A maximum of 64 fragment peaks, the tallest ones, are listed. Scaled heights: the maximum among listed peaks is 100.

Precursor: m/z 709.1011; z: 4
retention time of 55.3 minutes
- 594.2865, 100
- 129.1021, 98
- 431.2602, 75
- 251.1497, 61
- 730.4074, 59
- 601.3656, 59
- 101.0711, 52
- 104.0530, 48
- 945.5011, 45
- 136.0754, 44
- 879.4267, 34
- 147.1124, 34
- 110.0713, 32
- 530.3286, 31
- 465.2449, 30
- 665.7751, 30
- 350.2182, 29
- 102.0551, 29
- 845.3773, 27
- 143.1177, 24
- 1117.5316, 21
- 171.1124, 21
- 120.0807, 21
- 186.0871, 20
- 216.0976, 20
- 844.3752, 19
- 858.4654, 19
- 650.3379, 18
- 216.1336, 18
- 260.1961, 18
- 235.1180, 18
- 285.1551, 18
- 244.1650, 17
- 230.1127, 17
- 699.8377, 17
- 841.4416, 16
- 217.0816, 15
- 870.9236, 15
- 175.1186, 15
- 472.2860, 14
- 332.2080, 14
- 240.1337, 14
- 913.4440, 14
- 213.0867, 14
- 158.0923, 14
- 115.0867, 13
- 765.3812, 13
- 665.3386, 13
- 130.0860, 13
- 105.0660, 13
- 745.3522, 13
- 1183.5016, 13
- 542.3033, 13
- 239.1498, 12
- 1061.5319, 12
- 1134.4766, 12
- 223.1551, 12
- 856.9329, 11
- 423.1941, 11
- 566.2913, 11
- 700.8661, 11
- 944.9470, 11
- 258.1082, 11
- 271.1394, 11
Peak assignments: y1 147.1124 | y2 260.1961 | y4 431.2602 | y5 530.3286 | y6 601.3656 | y7 730.4074 | y8 858.4654 | y9 945.5011 | b2 216.1336 | b4 472.2860 | b10^2 542.3033 | b12^2 650.3379 | b13^2 700.8661 | b17^2 879.4267 | b18^2 944.9470 | y1-18 129.1021 | y1-17 130.0860 | y8-17 841.4416 | int. NVG 271.1394 | int. GNI 285.1551 | imm(Q) 101.0711 | imm(E) 102.0551 | imm(M) 104.0530
Matches:
1. SKQKPMNVGLSETQN(deam)GGMSQEAVGNIK (60%)
2. SKQKPMNVGLSETQ(deam)NGGMSQEAVGNIK (40%)
Protein: ATP-dependent RNA helicase DDX18 (DDX18, Q9NVP1); Protein positions: 56-82; Organism: Homo sapiens; Measured neutral mass: 2832.375 Da

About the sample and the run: The sample material stems from Homo sapiens. Sample conditions: method: strong cation exchange fractionation; extract: strong cation exchange peptide fraction; fraction: SCX fraction 5. Digestion: trypsin. Acquired with HCD fragmentation.